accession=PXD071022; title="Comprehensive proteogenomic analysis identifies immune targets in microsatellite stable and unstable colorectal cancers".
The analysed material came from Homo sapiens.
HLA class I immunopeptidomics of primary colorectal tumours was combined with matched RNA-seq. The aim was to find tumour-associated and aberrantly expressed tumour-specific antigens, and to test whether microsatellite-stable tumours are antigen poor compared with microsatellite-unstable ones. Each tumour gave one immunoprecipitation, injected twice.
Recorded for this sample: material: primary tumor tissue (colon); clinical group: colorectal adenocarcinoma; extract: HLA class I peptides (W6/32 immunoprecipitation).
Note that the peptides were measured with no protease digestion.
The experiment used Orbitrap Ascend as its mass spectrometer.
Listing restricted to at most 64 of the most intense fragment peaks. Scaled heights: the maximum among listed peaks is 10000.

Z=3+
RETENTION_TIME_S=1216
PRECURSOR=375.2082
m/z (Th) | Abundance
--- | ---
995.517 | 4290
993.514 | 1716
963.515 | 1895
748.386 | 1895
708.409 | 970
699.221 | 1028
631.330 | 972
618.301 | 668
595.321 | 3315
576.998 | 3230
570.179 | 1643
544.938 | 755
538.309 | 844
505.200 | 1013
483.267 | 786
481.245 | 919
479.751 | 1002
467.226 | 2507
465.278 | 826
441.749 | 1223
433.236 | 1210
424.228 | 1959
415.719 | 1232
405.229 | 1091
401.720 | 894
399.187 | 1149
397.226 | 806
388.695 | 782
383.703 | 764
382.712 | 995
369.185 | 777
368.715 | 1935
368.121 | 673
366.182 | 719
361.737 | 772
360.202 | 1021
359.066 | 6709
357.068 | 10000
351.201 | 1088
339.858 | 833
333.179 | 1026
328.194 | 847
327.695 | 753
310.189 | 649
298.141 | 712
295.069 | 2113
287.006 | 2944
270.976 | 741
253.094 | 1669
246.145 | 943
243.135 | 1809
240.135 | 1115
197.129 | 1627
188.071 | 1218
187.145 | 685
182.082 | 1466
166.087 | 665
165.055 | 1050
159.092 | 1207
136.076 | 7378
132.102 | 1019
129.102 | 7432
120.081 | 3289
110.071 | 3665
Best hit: KADTLKERY
How sure: 99%
Molecular formula: C49H82N14O16
Calculated mass: 1122.6033 Da
Backbone bonds with an ion: 6 of 8
Residues the ladder does not order: A2-D3, E7-R8
Assignments: [(136.076, "Imm-Y"), (182.082, "y1"), (298.141, "b3-NH3"), (399.187, "b4-NH3"), (405.229, "y6++"), (467.226, "y3"), (595.321, "y4"), (708.409, "y5"), (995.517, "y8")]